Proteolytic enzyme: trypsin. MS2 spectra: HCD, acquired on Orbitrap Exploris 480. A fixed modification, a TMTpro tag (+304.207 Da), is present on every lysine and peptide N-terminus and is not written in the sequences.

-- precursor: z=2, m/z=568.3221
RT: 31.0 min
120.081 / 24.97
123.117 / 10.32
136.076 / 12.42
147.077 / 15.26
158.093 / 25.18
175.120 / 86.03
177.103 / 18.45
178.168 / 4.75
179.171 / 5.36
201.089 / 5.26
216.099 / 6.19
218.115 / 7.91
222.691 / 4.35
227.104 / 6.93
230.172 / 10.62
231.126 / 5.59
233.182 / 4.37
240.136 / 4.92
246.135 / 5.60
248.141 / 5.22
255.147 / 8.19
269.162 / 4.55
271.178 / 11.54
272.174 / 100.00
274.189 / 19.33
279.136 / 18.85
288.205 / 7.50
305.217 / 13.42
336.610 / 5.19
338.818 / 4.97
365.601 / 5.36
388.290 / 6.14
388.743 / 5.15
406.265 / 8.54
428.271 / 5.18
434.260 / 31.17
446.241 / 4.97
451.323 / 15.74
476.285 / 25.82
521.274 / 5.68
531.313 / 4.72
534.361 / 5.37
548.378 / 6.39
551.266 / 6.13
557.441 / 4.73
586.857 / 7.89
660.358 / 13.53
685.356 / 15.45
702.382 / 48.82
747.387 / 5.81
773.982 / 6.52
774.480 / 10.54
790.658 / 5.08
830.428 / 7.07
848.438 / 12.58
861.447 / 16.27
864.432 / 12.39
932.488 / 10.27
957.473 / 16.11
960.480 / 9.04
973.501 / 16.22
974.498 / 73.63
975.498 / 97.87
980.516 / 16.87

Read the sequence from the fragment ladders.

The precursor's neutral mass is 1134.630 Da, given m/z 568.3221 and charge 2+.

y ions, from the C-terminus, starting at water plus a proton (19.018):
y1 175.120: +156.102 = R
y2 288.205: +113.085 = L/I
y4 476.285: +188.080 = maybe G + M, or S + T; order not shown
y6 702.382: +226.097 = maybe E + P; order not shown
Delta mass, final y ion to intact peptide (MH+): 433.25 = E with the terminal +304.21

b-ion series, N-terminus onward, starting at 1.007 (a proton):
b1 434.260: +433.253 = E with the terminal +304.21
b2 531.313: +97.053 = P
b3 660.358: +129.045 = E
b4 747.387: +87.029 = S
b5 848.438: +101.051 = T
From the final b ion to the whole peptide (MH+ minus water): 269.19 = maybe L/I + R; order not shown

The peptide comes out as EPESTLR, calculated mass 1134.621 Da. These steps cannot tell L from I.

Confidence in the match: high
Peaks accounted for:
| m/z | ion |
|---|---|
| 158.093 | y1-NH3 |
| 175.120 | y1 |
| 271.178 | y2-NH3 |
| 288.205 | y2 |
| 305.217 | intact tag |
| 406.265 | a1 |
| 434.260 | b1 |
| 476.285 | y4 |
| 531.313 | b2 |
| 660.358 | b3 |
| 685.356 | y6-NH3 |
| 702.382 | y6 |
| 747.387 | b4 |
| 830.428 | b5-H2O |
| 848.438 | b5 |